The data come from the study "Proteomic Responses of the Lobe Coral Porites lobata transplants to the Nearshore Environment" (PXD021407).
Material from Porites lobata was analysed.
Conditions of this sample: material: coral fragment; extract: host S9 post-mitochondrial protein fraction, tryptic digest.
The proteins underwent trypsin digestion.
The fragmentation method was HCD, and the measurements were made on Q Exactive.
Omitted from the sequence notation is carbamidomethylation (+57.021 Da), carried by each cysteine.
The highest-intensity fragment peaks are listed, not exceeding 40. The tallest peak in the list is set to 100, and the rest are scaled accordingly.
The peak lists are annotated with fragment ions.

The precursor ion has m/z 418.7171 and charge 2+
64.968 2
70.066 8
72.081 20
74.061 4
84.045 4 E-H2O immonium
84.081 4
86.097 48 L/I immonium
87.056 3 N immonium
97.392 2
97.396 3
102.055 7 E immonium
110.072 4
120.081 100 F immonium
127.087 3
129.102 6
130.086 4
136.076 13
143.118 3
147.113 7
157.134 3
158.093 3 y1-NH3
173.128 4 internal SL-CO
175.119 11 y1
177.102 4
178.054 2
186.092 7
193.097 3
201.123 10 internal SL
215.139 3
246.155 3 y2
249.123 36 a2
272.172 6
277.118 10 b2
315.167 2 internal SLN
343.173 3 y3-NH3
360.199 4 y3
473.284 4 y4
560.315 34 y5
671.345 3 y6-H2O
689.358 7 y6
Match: FESLNAR - 99%
Modified residues: none | Elemental formula: C36H57N11O12 | Share of listed intensity explained: 73% | Bond coverage: 6 of 6 | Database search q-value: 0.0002 | From protein: Heat shock protein 70 (PLOB_00027169, A0ABN8NR40) | Organism: Porites lobata | Precursor neutral mass: 835.420 Da | Stretches of unproven order: none